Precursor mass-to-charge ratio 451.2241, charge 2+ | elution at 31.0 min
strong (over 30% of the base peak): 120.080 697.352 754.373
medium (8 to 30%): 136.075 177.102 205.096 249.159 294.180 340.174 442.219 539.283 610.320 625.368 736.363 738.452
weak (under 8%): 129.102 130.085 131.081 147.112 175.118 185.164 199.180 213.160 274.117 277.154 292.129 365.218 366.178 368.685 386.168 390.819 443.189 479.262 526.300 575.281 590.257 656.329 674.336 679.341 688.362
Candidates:
#1 FGSASSAFK - 99%
Mods: none
Order not fixed by the main ion series: none
Peak labels: 120.080 (F immonium); 129.102 (y1-H2O); 130.085 (y1-NH3); 147.112 (y1); 177.102 (a2); 205.096 (b2); 274.117 (b3-H2O); 277.154 (y2-NH3); 292.129 (b3); 294.180 (y2); 340.174 (y7-H2O++); 365.218 (y3); 368.685 (y8-H2O++); 442.219 (p-H2O++); 539.283 (y5); 590.257 (b7-H2O); 610.320 (y6); 679.341 (y7-H2O); 697.352 (y7); 736.363 (y8-H2O); 754.373 (y8)

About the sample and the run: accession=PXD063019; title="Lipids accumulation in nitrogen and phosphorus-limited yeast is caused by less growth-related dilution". The study covers Yarrowia lipolytica and Rhodotorula toruloides. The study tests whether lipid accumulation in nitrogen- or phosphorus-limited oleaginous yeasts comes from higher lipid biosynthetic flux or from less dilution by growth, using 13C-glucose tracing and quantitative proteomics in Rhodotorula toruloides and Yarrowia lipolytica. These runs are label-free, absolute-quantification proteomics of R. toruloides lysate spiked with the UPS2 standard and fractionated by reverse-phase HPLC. Sample details: strain: IFO0880; material: cells; method: label-free data-dependent acquisition, Orbitrap Fusion Lumos. Cleaved with trypsin. The data were collected using HCD fragmentation.